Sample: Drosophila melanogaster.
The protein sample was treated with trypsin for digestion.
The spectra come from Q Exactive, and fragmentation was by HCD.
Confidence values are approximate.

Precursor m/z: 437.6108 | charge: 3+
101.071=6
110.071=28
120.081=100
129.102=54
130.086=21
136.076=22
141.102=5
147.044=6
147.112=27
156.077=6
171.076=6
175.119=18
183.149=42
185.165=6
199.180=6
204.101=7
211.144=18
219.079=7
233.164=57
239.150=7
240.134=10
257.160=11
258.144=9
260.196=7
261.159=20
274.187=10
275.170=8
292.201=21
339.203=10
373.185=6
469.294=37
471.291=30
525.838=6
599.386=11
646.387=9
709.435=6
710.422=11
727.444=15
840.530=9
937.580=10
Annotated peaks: 147.112 -> y1 +K; 275.170 -> y2 +Q; 599.386 -> y5 +KPV; 727.444 -> y6 +Q; 525.838 -> y9^2 +LPI; 261.159 -> b2 +LF; 471.291 -> b4 +LP; 840.530 -> b7 +IQK; 937.580 -> b8 +P; 469.294 -> b8^2; 129.102 -> y1-H2O; 130.086 -> y1-NH3; 257.160 -> y2-H2O; 258.144 -> y2-NH3; 710.422 -> y6-NH3; 233.164 -> a2; 183.149 -> LP-CO internal; 211.144 -> LP internal; 339.203 -> PIQ internal; 101.071 -> imm. Q; 120.081 -> imm. F
Peptide: LFLPIQKPVQK - 0.99
Modified residues: none
Molecular formula: C64H107N15O14
Calculated mass: 1309.8122 Da
Mass error: -1.2 ppm
Intensity explained: 73%
Observed mass: 1309.811 Da
Order taken from the database: L1-F2, L3-P4